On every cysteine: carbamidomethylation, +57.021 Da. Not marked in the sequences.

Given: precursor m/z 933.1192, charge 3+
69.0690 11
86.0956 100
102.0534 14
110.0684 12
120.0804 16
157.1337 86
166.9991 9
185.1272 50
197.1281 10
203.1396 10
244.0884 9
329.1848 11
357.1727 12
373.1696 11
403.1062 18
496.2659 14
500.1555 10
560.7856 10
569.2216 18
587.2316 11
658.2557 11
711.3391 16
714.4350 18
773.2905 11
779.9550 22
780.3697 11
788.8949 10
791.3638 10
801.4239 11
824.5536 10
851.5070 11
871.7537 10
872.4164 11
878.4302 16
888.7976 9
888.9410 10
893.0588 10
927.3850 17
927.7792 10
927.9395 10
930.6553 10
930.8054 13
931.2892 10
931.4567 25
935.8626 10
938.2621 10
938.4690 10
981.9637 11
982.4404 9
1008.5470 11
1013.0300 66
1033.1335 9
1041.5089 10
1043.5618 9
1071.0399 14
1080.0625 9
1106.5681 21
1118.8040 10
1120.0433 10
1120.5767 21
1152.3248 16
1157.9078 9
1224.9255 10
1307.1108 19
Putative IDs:
#1 AIGDDDADPLATLFLFTADHADHLSR (0.60)
Interpreted peaks: 86.0956 [Imm-L/I] | 157.1337 [a(2)] | 1013.0300 [y(18)^2] | 185.1272 [b(2)] | 1307.1108 [y(24)^2] | 403.1062 [int(GDDD)] | 569.2216 [b(6)-18] | 120.0804 [Imm-F] | 110.0684 [Imm-H] | 357.1727 [b(4)] | 658.2557 [b(7)] | 773.2905 [b(8)] | 587.2316 [b(6)] | 1041.5089 [b(20)-18^2]

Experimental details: This one is from Haloferax mediterranei ATCC 33500. Sample details: strain: R-4 (ATCC 33500); material: membrane fraction (detergent micelles); genotype: wild type; treatment: anaerobic with 50 mM nitrate (denitrifying); time: 6 days anaerobic incubation; medium: 20% salt water with 0.5% yeast extract; extract: Triton X-100 solubilised membrane proteins; method: reversed-phase peptide LC, positive ESI QTOF, Auto MS/MS. Digestion: trypsin. The method of fragmentation was CID.